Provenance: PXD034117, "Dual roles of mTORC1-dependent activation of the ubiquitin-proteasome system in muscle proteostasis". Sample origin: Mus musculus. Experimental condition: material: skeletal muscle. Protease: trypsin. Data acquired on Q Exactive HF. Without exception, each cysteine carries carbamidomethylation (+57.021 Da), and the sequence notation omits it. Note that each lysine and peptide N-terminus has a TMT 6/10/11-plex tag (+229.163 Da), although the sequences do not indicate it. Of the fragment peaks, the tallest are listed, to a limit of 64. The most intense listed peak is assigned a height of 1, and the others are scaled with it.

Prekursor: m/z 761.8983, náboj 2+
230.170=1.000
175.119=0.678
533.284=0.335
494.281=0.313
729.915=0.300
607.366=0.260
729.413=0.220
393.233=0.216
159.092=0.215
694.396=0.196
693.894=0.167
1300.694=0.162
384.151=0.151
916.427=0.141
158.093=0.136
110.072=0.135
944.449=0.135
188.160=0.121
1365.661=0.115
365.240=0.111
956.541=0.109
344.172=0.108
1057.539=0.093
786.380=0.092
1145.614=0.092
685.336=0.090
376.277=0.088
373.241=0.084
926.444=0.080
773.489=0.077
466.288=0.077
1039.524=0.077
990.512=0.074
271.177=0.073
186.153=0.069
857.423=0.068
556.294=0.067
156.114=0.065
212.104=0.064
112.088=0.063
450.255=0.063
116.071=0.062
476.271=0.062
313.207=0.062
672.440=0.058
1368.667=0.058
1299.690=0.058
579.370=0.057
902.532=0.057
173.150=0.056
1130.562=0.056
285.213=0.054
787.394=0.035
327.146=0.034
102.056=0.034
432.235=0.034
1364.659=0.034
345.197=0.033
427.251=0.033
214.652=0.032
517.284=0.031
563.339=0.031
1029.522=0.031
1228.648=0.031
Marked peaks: y(1) +R 175.12, y(3) +AW 432.24, y(4) +T 533.28, y(8) 916.43, y(9) +L 1029.52, y(10) +T 1130.56, b(1) +Y 393.23, b(2) +T 494.28, b(3) +L 607.37, b(7) 990.51, y(1)-NH3 158.09, y(2)-NH3 344.17, b(2)-H2O 476.27, a(1) 365.24, a(2) 466.29, a(3) 579.37, internal PNGD 384.15, Imm-R-NH3 112.09, Imm-W 159.09, tag ion 230.17
Assignment: YTLPNGDTAWR
Chance of being right: 0.99
Close rivals: none
Modifications: only the fixed ones | Formula: C66[13C]4H104N17[15N]O20 | Bonds covered: 6 of 10 | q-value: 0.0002 | Source protein: von Willebrand factor A domain-containing protein 8 (Vwa8, Q8CC88) | Protein's organism: Mus musculus
Probably co-isolated: M(+15.99)NEETASLLLR (2+, m/z 761.41): y(6) 672.44, y(7) 773.49, y(8) 902.53, y(10) 1145.61